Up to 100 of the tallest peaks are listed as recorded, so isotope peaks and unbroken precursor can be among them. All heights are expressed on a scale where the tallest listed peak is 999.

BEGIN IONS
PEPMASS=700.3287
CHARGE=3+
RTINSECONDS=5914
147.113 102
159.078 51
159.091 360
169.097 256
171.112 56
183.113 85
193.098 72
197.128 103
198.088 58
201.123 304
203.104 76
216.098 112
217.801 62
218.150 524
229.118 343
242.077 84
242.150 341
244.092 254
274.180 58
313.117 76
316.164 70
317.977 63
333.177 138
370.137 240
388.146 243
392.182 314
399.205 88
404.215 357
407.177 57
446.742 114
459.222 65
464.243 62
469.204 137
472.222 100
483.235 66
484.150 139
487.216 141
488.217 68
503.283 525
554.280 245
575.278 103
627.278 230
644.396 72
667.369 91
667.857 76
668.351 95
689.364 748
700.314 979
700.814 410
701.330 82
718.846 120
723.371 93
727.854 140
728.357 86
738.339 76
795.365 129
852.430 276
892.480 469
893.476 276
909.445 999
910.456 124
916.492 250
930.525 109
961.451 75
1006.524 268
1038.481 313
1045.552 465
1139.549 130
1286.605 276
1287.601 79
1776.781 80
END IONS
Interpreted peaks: y1 +K at 147.113, y2 +A at 218.150, y3 +D at 333.177, y4 +A at 404.215, y5 +V at 503.283, y6 +W at 689.364, y7 +Y at 852.430, y8 +G at 909.445, y9 +E at 1038.481, y10 +T at 1139.549, y11 +F at 1286.605, y13²⁺ +PA at 727.854, b5 at 388.146, b6 +V at 487.216, y2-NH3 at 201.123, y13-H2O²⁺ at 718.846, b3-H2O at 242.077, b5-H2O at 370.137, b6-H2O at 469.204, b8-H2O at 627.278, b10-H2O at 795.365, a6 at 459.222, internal GT at 159.078, internal PA at 169.097, internal AV at 171.112, internal DGA at 244.092, internal PAF at 316.164, internal WVAD at 472.222, imm W at 159.091, b6 iso1 at 488.217, y13²⁺ iso1 at 728.357, y8 iso1 at 910.456, y11 iso1 at 1287.601
Leading candidate: GSDGAVGTPAFTEGYWVADAK (99%)
Modified residues: none
Bonds covered: 14 of 20
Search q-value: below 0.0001
Observed mass: 2097.964 Da

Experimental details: Organisms in this study: Escherichia coli and Bacillus subtilis subsp. subtilis 6051-HGW. Sample conditions: strain: K12; material: cells; medium: M9 minimal medium with glucose; treatment: glucose-2-13C labeling; dose: 0% 13C2 glucose (natural abundance). Cleavage enzyme: trypsin. MS/MS on Q Exactive Plus, fragmentation by HCD.